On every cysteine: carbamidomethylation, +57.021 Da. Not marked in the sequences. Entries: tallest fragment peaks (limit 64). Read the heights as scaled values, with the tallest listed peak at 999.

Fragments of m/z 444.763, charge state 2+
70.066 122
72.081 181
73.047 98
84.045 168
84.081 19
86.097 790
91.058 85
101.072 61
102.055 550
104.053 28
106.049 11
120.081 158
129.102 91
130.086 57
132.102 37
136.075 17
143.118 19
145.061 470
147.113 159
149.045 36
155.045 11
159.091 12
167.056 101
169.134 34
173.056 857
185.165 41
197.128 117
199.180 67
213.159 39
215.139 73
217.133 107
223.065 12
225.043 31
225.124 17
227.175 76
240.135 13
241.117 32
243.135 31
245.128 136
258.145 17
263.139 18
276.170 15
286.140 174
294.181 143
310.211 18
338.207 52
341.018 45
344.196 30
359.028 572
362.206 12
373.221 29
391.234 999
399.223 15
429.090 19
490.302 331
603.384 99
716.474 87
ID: (carb)-ELIVPFK
Confidence in the match: 90%
Formula: C43H69N9O11
Share of listed intensity explained: 81%
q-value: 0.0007
From protein: peptidylprolyl isomerase (NEMVEDRAFT_v1g162983, A7RUV7)
Protein positions: 105-111
Measured neutral mass: 887.511 Da
Order not shown by the fragments: none
Annotation:
70.066 122 Imm-P
72.081 181 Imm-V
73.047 98 unassigned
84.045 168 Imm-E-H2O
84.081 19 Imm-K-NH3
86.097 790 Imm-L/I
91.058 85 unassigned
101.072 61 unassigned
102.055 550 Imm-E
104.053 28 unassigned
106.049 11 unassigned
120.081 158 Imm-F
129.102 91 y1-H2O
130.086 57 y1-NH3
132.102 37 unassigned
136.075 17 unassigned
143.118 19 unassigned
145.061 470 a1
147.113 159 y1
149.045 36 unassigned
155.045 11 unassigned
159.091 12 unassigned
167.056 101 unassigned
169.134 34 VP-CO internal
173.056 857 b1
185.165 41 IV-CO internal
197.128 117 VP internal
199.180 67 LI-CO internal
213.159 39 IV internal
215.139 73 unassigned
217.133 107 PF-CO internal
223.065 12 unassigned
225.043 31 unassigned
225.124 17 unassigned
227.175 76 LI internal
240.135 13 unassigned
241.117 32 unassigned
243.135 31 unassigned
245.128 136 PF internal
258.145 17 a2
263.139 18 unassigned
276.170 15 y2-H2O
286.140 174 b2
294.181 143 y2
310.211 18 IVP internal
338.207 52 unassigned
341.018 45 unassigned
344.196 30 VPF internal
359.028 572 unassigned
362.206 12 unassigned
373.221 29 y3-H2O
391.234 999 y3
399.223 15 b3
429.090 19 unassigned
490.302 331 y4
603.384 99 y5
716.474 87 y6

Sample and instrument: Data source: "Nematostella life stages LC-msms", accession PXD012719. The sample originates from Nematostella vectensis. Digestion enzyme: trypsin. The instrument in this experiment was Q Exactive. Peaks come from MaxQuant's processed lists, in which most multiply charged fragments are given as 1+.